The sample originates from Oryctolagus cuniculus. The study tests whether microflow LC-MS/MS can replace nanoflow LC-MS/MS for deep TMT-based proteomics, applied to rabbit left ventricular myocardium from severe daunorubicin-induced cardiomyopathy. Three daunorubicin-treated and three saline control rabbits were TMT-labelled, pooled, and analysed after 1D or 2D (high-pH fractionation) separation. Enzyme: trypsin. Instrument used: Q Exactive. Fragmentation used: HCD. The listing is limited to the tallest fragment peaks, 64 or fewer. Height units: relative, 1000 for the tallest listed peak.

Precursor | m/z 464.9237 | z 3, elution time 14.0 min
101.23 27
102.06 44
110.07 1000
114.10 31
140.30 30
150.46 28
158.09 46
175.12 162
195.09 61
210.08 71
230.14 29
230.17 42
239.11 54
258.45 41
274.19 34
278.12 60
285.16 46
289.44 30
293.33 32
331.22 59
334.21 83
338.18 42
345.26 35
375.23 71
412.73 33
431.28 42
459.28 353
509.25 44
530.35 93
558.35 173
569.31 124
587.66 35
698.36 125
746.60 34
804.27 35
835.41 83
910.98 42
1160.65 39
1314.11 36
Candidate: (tmt)-TQVHEGHTVR
Conf.: 0.99
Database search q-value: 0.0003 | Source protein: Basement membrane-specific heparan sulfate proteoglycan core protein (HSPG2, G1TN89) | Species: Oryctolagus cuniculus | Observed mass: 1391.749 Da
Fragment annotation:
101.23 27 (unassigned)
102.06 44 (imm(E))
110.07 1000 (imm(H))
114.10 31 (unassigned)
140.30 30 (unassigned)
150.46 28 (unassigned)
158.09 46 (y1-17)
175.12 162 (y1)
195.09 61 (int GH)
210.08 71 (unassigned)
230.14 29 (unassigned)
230.17 42 (intact tag)
239.11 54 (int HT)
258.45 41 (unassigned)
274.19 34 (y2)
278.12 60 (unassigned)
285.16 46 (y5(2+))
289.44 30 (unassigned)
293.33 32 (unassigned)
331.22 59 (b1)
334.21 83 (unassigned)
338.18 42 (int HTV)
345.26 35 (unassigned)
375.23 71 (y3)
412.73 33 (b5(2+))
431.28 42 (a2)
459.28 353 (b2)
509.25 44 (unassigned)
530.35 93 (a3)
558.35 173 (b3)
569.31 124 (y5)
587.66 35 (unassigned)
698.36 125 (y6)
746.60 34 (unassigned)
804.27 35 (unassigned)
835.41 83 (y7)
910.98 42 (unassigned)
1160.65 39 (unassigned)
1314.11 36 (unassigned)